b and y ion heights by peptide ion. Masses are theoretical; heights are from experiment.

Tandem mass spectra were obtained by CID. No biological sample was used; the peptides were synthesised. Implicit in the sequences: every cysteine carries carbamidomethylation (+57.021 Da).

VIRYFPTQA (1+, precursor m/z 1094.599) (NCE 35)
319.16(1) = y3
369.26(25) = b3
416.21(50) = y4
532.32(15) = b4
563.28(25) = y5
679.39(30) = b5
726.35(5) = y6
776.45(6) = b6
877.49(16) = b7
882.45(19) = y7
995.53(7) = y8
1005.55(100) = b8

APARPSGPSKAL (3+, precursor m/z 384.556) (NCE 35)
169.10(5) = b2
258.16(2) = y5^2
319.17(5) = b7^2
378.72(2) = y8^2
456.77(2) = y9^2
475.26(5) = b10^2
492.29(100) = y10^2
510.78(2) = b11^2
515.32(2) = y5
540.81(38) = y11^2

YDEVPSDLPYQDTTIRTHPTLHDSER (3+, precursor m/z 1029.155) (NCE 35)
391.19(2) = y3
408.14(6) = b3
507.21(5) = b4
674.84(1) = y11^2
806.32(1) = b7
832.43(5) = y14^2
857.41(2) = y7
889.94(1) = y15^2
919.40(2) = b8
954.46(6) = y8
997.97(4) = b17^2
1066.50(3) = b18^2
1084.03(21) = y18^2
1140.57(15) = y19^2
1198.09(2) = y20^2
1241.60(4) = y21^2
1290.62(100) = b22^2
1339.66(2) = y23^2
1348.67(3) = y11

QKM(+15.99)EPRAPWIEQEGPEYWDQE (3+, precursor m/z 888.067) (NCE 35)
276.12(4) = y2
391.15(6) = y3
393.70(2) = b6^2
404.20(1) = b3
429.22(2) = b7^2
477.74(1) = b8^2
533.24(3) = b4
570.78(8) = b9^2
577.23(10) = y4
627.33(29) = b10^2
630.29(2) = b5
691.85(19) = b11^2
740.29(16) = y5
755.88(35) = b12^2
786.39(4) = b6
820.40(43) = b13^2
848.91(15) = b14^2
857.43(7) = b7
869.33(10) = y6
954.48(10) = b8
961.96(41) = b16^2
966.38(16) = y7
1016.96(4) = y16^2
1023.41(29) = y8
1043.49(60) = b17^2
1065.48(25) = y17^2
1130.00(22) = y18^2
1136.53(54) = b18^2
1140.56(2) = b9
1152.45(26) = y9
1194.04(100) = b19^2
1203.52(10) = y19^2
1258.07(9) = b20^2
1267.57(3) = y20^2
1280.51(9) = y10
1409.55(13) = y11
1522.63(4) = y12
1805.77(1) = y14

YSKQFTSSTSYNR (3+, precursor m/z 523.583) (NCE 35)
251.10(7) = b2
289.16(14) = y2
320.66(14) = y5^2
364.17(29) = y6^2
378.19(21) = b6^2
407.69(14) = y7^2
421.71(14) = b7^2
452.23(57) = y3
458.21(14) = y8^2
465.22(21) = b8^2
507.26(21) = b4
515.75(14) = b9^2
539.26(100) = y4
559.26(14) = b10^2
640.30(71) = y5
654.32(7) = b5
659.82(43) = y11^2
703.34(29) = y12^2
727.34(43) = y6
755.37(14) = b6
814.37(29) = y7
842.40(14) = b7
929.44(7) = b8

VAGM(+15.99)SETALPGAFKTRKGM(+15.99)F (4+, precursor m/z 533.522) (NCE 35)
171.11(3) = b2
419.23(78) = y11^3
456.92(9) = y12^3
480.60(4) = y13^3
514.28(9) = y14^3
579.81(6) = y10^2
586.31(5) = y16^3
628.33(100) = y11^2
635.32(4) = y17^3
654.34(65) = y5
656.00(5) = b19^3
678.00(32) = y19^3
684.88(14) = y12^2
692.29(3) = b7
720.40(12) = y13^2
763.33(30) = b8
770.92(17) = y14^2
876.41(5) = b9
878.96(4) = y16^2

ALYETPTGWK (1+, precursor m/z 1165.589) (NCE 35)
333.19(1) = y2
390.21(7) = y3
477.23(1) = b4
491.26(4) = y4
578.28(4) = b5
588.31(100) = y5
675.33(2) = b6
689.36(48) = y6
776.38(4) = b7
818.40(14) = y7
833.40(6) = b8
981.47(26) = y8
1019.48(27) = b9
1094.55(3) = y9

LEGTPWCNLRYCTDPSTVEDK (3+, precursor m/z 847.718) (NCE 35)
401.20(5) = b4
684.34(2) = b6
735.83(5) = y12^2
775.38(17) = y7
792.37(1) = y13^2
826.37(2) = b13^2
883.88(8) = b14^2
890.41(2) = y8
929.41(6) = y15^2
991.46(2) = y9
1022.45(5) = y16^2
1071.49(100) = b9
1121.50(3) = y18^2
1150.01(32) = y19^2
1151.49(15) = y10
1214.53(1) = y20^2
1314.55(2) = y11

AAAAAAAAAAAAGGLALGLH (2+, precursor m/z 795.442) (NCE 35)
269.16(2) = y2
326.18(26) = y3
427.23(4) = b6
439.27(33) = y4
440.26(6) = y10^2
498.27(8) = b7
510.30(38) = y5
511.29(11) = y12^2
569.30(13) = b8
582.33(1) = y14^2
623.39(17) = y6
640.34(25) = b9
653.37(2) = y16^2
680.41(66) = y7
688.89(3) = y17^2
711.38(41) = b10
724.40(3) = y18^2
737.43(100) = y8
759.92(4) = y19^2
782.42(38) = b11
808.47(39) = y9
853.45(78) = b12
879.50(36) = y10
910.47(51) = b13
950.54(21) = y11
967.50(21) = b14
1021.58(11) = y12
1080.58(44) = b15
1092.62(7) = y13
1151.62(39) = b16
1163.65(3) = y14
1234.69(2) = y15
1264.70(46) = b17
1321.72(8) = b18
1434.81(11) = b19

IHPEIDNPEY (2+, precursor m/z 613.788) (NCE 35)
182.08(4) = y1
251.15(6) = b2
311.12(1) = y2
408.18(36) = y3
410.20(2) = b7^2
458.73(12) = b8^2
477.25(3) = b4
522.22(6) = y4
523.25(100) = b9^2
557.25(7) = y9^2
590.33(9) = b5
637.25(3) = y5
705.36(10) = b6
819.40(76) = b7
916.45(4) = b8
976.43(7) = y8
1045.49(39) = b9

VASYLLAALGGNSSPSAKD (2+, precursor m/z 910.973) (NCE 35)
262.14(4) = y2
333.18(2) = y3
420.21(3) = y4
421.21(1) = b4
460.21(1) = y10^2
516.75(3) = y11^2
517.26(100) = y5
534.29(3) = b5
604.29(31) = y6
644.33(1) = y14^2
647.38(7) = b6
691.33(19) = y7
700.87(9) = y15^2
718.41(12) = b7
782.40(3) = y16^2
789.45(29) = b8
805.37(15) = y8
825.92(2) = y17^2
844.45(28) = b18^2
861.44(3) = y18^2
862.39(49) = y9
902.53(13) = b9
919.41(55) = y10
959.56(21) = b10
1016.58(15) = b11
1032.50(30) = y11
1103.53(27) = y12
1130.62(19) = b12
1174.57(16) = y13
1217.65(25) = b13
1287.65(48) = y14
1304.68(38) = b14
1401.74(2) = b15
1488.77(4) = b16
1559.81(17) = b17

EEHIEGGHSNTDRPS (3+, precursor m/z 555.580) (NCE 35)
203.10(5) = y2
359.20(17) = y3
388.68(2) = y7^2
396.15(12) = b3
445.19(15) = b8^2
457.21(17) = y8^2
474.23(15) = y4
485.72(5) = y9^2
488.71(10) = b9^2
509.24(10) = b4
514.23(70) = y10^2
575.28(27) = y5
578.75(100) = y11^2
596.25(2) = b11^2
635.29(78) = y12^2
638.28(8) = b5
653.77(5) = b12^2
689.32(40) = y6
695.30(5) = b6
703.82(33) = y13^2
776.35(70) = y7

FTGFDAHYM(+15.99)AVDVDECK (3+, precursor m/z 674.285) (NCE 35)
249.12(5) = b2
307.14(1) = y2
436.19(1) = y3
551.21(2) = y4
568.24(2) = b5
623.26(1) = y10^2
628.77(2) = b11^2
650.28(2) = y5
727.31(10) = y12^2
765.31(7) = y6
784.82(6) = y13^2
858.36(6) = y14^2
864.38(1) = y7
886.87(100) = y15^2
935.41(1) = y8
937.39(13) = y16^2

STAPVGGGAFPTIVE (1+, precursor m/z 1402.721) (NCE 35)
456.25(2) = b5
461.26(1) = y4
558.31(31) = y5
570.29(2) = b7
627.31(1) = b8
698.35(5) = b9
705.38(33) = y6
776.42(3) = y7
833.44(3) = y8
845.42(62) = b10
890.46(5) = y9
942.47(5) = b11
947.48(21) = y10
1043.52(12) = b12
1143.60(100) = y12
1156.60(91) = b13
1214.64(34) = y13
1255.67(90) = b14